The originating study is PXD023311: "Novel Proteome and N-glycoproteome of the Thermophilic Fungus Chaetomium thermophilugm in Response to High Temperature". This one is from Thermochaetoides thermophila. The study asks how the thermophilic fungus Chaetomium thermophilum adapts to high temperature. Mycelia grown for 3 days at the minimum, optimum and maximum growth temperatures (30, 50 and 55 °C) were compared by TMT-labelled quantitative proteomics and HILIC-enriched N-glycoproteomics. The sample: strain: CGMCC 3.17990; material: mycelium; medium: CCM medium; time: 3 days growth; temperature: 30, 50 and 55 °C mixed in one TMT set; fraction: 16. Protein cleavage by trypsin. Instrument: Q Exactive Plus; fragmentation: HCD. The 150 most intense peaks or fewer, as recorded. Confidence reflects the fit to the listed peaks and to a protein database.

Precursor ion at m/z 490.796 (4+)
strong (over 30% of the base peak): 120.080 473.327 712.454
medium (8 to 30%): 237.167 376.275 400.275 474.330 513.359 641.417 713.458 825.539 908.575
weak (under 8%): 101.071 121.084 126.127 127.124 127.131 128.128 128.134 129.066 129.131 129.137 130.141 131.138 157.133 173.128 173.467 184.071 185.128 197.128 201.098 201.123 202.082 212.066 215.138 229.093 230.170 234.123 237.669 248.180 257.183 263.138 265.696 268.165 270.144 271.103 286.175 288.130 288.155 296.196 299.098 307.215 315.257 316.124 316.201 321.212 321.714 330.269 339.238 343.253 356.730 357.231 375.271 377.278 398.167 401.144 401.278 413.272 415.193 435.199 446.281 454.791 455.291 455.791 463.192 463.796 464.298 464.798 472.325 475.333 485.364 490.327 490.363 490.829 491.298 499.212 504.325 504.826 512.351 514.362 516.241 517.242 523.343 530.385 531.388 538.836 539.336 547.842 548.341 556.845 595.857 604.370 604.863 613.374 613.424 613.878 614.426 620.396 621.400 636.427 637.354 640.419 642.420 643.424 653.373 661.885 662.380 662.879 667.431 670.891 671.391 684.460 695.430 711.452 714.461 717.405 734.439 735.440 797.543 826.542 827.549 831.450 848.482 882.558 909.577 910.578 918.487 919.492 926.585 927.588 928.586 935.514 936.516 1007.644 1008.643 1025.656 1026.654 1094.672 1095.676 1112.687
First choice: (tmt)-LGLQALTVSNNFPK(tmt)
Confidence: very high, 99%
PTMs: a TMT 6/10/11-plex tag on the N-terminus and a TMT 6/10/11-plex tag on K14; Monoisotopic mass: 1959.1559 Da; Share of listed intensity explained: 79%; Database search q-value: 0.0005; Measured neutral mass: 1959.155 Da
Assigned peaks:
| m/z | ion |
|---|---|
| 101.071 | Q immonium |
| 120.080 | F immonium |
| 121.084 | F immonium 13C |
| 126.127 | reporter |
| 127.124 | reporter |
| 127.131 | reporter |
| 128.128 | reporter |
| 128.134 | reporter |
| 129.131 | reporter |
| 129.137 | reporter |
| 130.141 | reporter |
| 131.138 | reporter |
| 157.133 | int(AL-CO) |
| 173.128 | int(TV-CO) |
| 184.071 | int(SN-H2O) |
| 185.128 | int(AL) |
| 197.128 | int(LT-H2O) |
| 201.098 | int(NN-CO) |
| 201.123 | int(TV) |
| 202.082 | int(SN) |
| 215.138 | int(LT) |
| 229.093 | int(NN) |
| 230.170 | cleaved tag |
| 237.167 | y2++ |
| 237.669 | y2++ 13C |
| 268.165 | int(ALT-H2O) |
| 270.144 | int(TVS-H2O) |
| 286.175 | int(ALT) |
| 288.155 | int(TVS) |
| 315.257 | a1+ |
| 316.124 | int(SNN) |
| 343.253 | b1+ |
| 376.275 | y1+ |
| 377.278 | y1+ 13C |
| 400.275 | b2+ |
| 401.278 | b2+ 13C |
| 415.193 | int(VSNN) |
| 463.192 | int(SNNF) |
| 473.327 | y2+ |
| 474.330 | y2+ 13C |
| 475.333 | y2+ 13C2 |
| 485.364 | a3+ |
| 513.359 | b3+ |
| 514.362 | b3+ 13C |
| 613.424 | a4+ |
| 614.426 | a4+ 13C |
| 620.396 | y3+ |
| 621.400 | y3+ 13C |
| 641.417 | b4+ |
| 642.420 | b4+ 13C |
| 643.424 | b4+ 13C2 |
| 684.460 | a5+ |
| 695.430 | b5-NH3+ |
| 712.454 | b5+ |
| 713.458 | b5+ 13C |
| 714.461 | b5+ 13C2 |
| 717.405 | y4-NH3+ |
| 734.439 | y4+ |
| 735.440 | y4+ 13C |
| 797.543 | a6+ |
| 825.539 | b6+ |
| 826.542 | b6+ 13C |
| 827.549 | b6+ 13C2 |
| 831.450 | y5-NH3+ |
| 848.482 | y5+ |
| 908.575 | b7-H2O+ |
| 909.577 | b7-H2O+ 13C |
| 910.578 | b7-H2O+ 13C2 |
| 918.487 | y6-NH3+ |
| 919.492 | y6-NH3+ 13C |
| 926.585 | b7+ |
| 927.588 | b7+ 13C |
| 928.586 | b7+ 13C2 |
| 935.514 | y6+ |
| 936.516 | y6+ 13C |
| 1007.644 | b8-H2O+ |
| 1008.643 | b8-H2O+ 13C |
| 1025.656 | b8+ |
| 1026.654 | b8+ 13C |
| 1094.672 | b9-H2O+ |
| 1095.676 | b9-H2O+ 13C |
| 1112.687 | b9+ |